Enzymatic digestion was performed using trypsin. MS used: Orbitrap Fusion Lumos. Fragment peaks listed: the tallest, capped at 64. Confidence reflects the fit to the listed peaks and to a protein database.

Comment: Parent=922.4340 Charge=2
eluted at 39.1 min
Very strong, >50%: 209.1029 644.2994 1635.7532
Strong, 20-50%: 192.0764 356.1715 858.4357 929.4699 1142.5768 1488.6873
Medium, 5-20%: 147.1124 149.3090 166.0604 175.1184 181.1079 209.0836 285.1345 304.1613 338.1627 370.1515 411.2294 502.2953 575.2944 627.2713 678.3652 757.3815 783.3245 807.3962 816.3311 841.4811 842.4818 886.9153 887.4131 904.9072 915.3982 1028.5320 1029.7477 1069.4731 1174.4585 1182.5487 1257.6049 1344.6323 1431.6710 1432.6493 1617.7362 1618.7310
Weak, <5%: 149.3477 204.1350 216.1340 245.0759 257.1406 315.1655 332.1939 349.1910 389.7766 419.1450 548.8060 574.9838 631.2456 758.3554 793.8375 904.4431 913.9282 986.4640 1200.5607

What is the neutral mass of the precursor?
With 1.00728 as the proton mass, (m/z − 1.00728) × 2 = 1842.853 Da.

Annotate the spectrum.
175.1184	y1 +R
304.1613	y2 +E
644.2994	y5 +PNE
757.3815	y6 +I
858.4357	y7 +T
929.4699	y8 +A
1028.5320	y9 +V
1142.5768	y10 +N
1257.6049	y11 +D
1344.6323	y12 +S
1431.6710	y13 +S
1488.6873	y14 +G
1635.7532	y15 +F
886.9153	y16 2+ +H
209.1029	b2 +AH
356.1715	b3 +F
816.3311	b8
915.3982	b9 +V
1200.5607	b12 +ATI
627.2713	y5-NH3
1617.7362	y15-H2O
1618.7310	y15-NH3
338.1627	b3-H2O
1069.4731	b11-H2O
1182.5487	b12-H2O
181.1079	a2
257.1406	HF-CO internal
285.1345	HF internal
887.4131	y16 2+ M+1

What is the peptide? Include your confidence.
#1 AHFGSSDNVATIPNEER, 0.99